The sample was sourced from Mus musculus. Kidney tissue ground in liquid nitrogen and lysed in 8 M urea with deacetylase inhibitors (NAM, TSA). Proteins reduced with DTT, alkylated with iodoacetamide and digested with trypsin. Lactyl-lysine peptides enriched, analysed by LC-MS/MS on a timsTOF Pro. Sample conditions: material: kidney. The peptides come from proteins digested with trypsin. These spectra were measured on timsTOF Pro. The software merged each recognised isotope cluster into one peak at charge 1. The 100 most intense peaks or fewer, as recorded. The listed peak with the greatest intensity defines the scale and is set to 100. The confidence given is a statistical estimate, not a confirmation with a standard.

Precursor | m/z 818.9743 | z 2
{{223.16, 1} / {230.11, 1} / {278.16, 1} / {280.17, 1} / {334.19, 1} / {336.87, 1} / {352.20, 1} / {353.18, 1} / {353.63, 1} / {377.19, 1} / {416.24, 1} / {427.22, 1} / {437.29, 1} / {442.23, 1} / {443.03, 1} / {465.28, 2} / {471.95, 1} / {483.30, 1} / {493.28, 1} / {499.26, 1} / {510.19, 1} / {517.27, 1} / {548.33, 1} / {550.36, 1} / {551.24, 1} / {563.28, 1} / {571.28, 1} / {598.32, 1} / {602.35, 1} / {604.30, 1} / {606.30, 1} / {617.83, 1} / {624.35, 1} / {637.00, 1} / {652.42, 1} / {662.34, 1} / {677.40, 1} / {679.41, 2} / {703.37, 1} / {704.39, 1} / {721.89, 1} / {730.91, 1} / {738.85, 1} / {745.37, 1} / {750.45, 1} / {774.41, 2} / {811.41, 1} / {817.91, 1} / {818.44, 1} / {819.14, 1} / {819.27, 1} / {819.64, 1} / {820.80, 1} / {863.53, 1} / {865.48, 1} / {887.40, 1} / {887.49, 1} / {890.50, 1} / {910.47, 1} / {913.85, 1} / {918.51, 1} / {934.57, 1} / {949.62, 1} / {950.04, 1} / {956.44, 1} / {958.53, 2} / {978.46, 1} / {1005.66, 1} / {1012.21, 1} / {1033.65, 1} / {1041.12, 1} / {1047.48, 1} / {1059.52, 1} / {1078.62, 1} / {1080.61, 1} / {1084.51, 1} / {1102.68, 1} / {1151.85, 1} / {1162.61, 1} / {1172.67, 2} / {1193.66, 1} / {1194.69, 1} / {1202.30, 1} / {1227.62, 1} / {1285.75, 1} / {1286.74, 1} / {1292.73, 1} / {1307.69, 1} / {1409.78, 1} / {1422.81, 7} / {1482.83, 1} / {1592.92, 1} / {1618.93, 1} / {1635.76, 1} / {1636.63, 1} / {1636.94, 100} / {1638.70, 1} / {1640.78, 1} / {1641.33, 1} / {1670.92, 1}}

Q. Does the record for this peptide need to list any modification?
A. Yes. Modification entry: hydroxyisobutyrylation on K5.

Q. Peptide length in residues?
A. It has 14 residues.

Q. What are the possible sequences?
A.
* TLHIK[hydroxyisobutyryl]ALAVSDLNR [0.90]

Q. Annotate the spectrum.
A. 1636.94 [precursor] | 1422.81 [y12] | 774.41 [y7] | 1172.67 [y10] | 679.41 [b5] | 958.53 [y9] | 465.28 [b4] | 887.49 [y8] | 1285.75 [y11] | 750.45 [b6] | 352.20 [b3] | 703.37 [y6] | 934.57 [b8] | 863.53 [b7] | 1033.65 [b9] | 604.30 [y5] | 517.27 [y4] | 437.29 [a4] | 334.19 [b3-H2O] | 1102.68 [b10-H2O] | 499.26 [y4-H2O]

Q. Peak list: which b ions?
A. b3, b4, b5, b6, b7, b8 and b9.

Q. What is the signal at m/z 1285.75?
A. For m/z 1285.75, the assignment is y11: the last 11 residues (IKALAVSDLNR), charge 1+.

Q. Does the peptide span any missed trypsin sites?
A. None present.